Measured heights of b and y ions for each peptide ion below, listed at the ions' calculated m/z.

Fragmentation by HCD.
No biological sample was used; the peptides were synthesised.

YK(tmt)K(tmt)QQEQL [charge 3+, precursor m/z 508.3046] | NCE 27
132.102	8 = y1
260.160	11 = y2
439.797	36 = b3++
503.826	38 = b4++
521.328	15 = b2
567.855	72 = b5++
632.377	100 = b6++
696.406	28 = b7++

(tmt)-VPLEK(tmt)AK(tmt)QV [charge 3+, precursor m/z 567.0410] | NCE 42
246.145	1 = y2
329.239	100 = b1
426.291	2 = b2
513.342	3 = b5++
516.352	9 = y5++
539.375	2 = b3
548.860	2 = b6++
580.874	5 = y6++
603.403	8 = y3
637.416	6 = y7++
668.418	3 = b4
674.440	9 = y4
685.942	63 = y8++
1160.740	1 = y6

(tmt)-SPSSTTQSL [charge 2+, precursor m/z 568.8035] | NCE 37
132.102	50 = y1
219.134	76 = y2
317.202	47 = b1
501.287	55 = b3
588.319	95 = b4
689.367	100 = b5
790.414	69 = b6
918.473	36 = b7

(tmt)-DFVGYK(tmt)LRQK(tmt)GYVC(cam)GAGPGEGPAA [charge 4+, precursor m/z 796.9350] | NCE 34
161.092	8 = y2
258.145	56 = y3
315.166	22 = y4
345.197	21 = b1
444.209	1 = y5
492.266	7 = b2
501.230	1 = y6
584.842	2 = b6++
591.334	6 = b3
598.283	6 = y7
641.384	3 = b7++
648.355	6 = b4
655.305	2 = y8
660.738	2 = b11+++
715.093	8 = b12+++
719.435	1 = b8++
748.115	8 = b13+++
792.107	7 = y19+++
801.459	9 = b14+++
820.466	35 = b15+++
844.145	47 = b16+++
863.152	100 = b17+++
895.503	5 = b18+++
914.510	43 = b19+++
947.514	2 = y23+++
957.525	42 = b20+++
976.532	62 = b21+++
1072.135	3 = b12++
1121.669	3 = b13++
1201.685	2 = b14++
1230.195	4 = b15++
1265.714	5 = b16++
1294.225	10 = b17++

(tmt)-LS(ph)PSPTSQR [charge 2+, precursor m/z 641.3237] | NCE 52
175.119	100 = y1
294.659	2 = y5++
303.178	22 = y2
343.254	65 = b1
390.210	17 = y3
491.257	4 = y4
510.253	4 = b2
588.310	22 = y5
675.342	5 = y6
772.395	19 = y7

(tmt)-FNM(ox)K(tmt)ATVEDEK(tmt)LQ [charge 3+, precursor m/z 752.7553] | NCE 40
147.076	22 = y1
260.160	8 = y2
377.239	90 = b1
491.282	78 = b2
498.291	7 = b4++
533.810	7 = b5++
584.333	9 = b6++
617.418	60 = y3
746.461	100 = y4
755.902	8 = b9++
809.974	32 = y10++
861.488	39 = y5
990.531	41 = y6
1089.599	35 = y7
1190.647	23 = y8
1261.684	24 = y9
1880.020	9 = y12

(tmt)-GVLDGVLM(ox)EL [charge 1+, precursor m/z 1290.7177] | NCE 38
287.192	26 = b1
386.260	49 = b2
408.180	2 = y3
499.344	24 = b3
614.371	100 = b4
671.393	73 = b5
770.461	54 = b6
883.545	23 = b7
1030.580	1 = b8

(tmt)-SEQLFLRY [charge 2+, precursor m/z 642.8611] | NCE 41
182.081	4 = y1
317.202	10 = b1
338.182	7 = y2
446.245	25 = b2
451.266	5 = y3
552.324	10 = b7++
574.303	100 = b3
598.335	7 = y4
687.387	94 = b4
711.419	6 = y5
834.456	47 = b5
839.477	16 = y6
947.540	13 = b6
968.520	11 = y7

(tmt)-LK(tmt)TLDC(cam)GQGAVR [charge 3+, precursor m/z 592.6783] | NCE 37
175.119	70 = y1
274.187	6 = y2
343.254	33 = b1
345.224	3 = y3
350.760	14 = b2++
401.284	23 = b3++
402.246	10 = y4
457.826	20 = b4++
515.339	100 = b5++
530.305	3 = y5
587.326	30 = y6
595.354	17 = b6++
623.865	20 = b7++
687.894	29 = b8++
716.405	71 = b9++
717.390	31 = y11++
747.357	87 = y7
751.924	41 = b10++
862.384	29 = y8
975.468	11 = y9
1076.515	16 = y10